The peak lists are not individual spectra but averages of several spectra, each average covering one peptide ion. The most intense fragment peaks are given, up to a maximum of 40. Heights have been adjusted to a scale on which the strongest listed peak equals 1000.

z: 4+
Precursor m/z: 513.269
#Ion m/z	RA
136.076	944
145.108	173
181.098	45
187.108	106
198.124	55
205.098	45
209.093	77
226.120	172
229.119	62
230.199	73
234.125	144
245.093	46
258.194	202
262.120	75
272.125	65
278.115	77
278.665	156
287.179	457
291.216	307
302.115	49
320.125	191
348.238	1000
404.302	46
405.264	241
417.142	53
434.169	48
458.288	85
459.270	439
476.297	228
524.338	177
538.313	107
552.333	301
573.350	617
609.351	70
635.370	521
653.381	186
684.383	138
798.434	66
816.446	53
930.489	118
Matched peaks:
136.076: immonium Y
145.108: tag ion
198.124: int. PQ-CO
205.098: int. FG
226.120: int. PQ
229.119: int. VE
230.199: a1
234.125: int. NF-CO
258.194: b1
262.120: int. NF
272.125: int. GDV
278.115: int. YN
278.665: y4-NH3 2+
287.179: y4 2+
291.216: y1
320.125: int. FGD
348.238: y2
405.264: b2
434.169: int. NFGD
458.288: y3-H2O
459.270: y3-NH3
476.297: y3
524.338: a3
552.333: b3
573.350: y4
635.370: b4-H2O
653.381: b4
684.383: y5-H2O
798.434: b5-H2O
816.446: b5
930.489: b6
Proposed sequence: (itraq4)-LFFTYNFGDVEPQGK(itraq4) (0.99)
Elemental formula: C92[13C]6H140N20[15N]2O26; Intensity explained: 93%; Backbone bonds with an ion: 10 of 14; Protein: High molecular weight rhoptry protein 3 (RhopH3, Q8I395); Residues: 130-144; Organism: Plasmodium falciparum; Order not fixed by the main ion series: F7-E11

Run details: Taxon: Plasmodium falciparum. Fragmentation = HCD.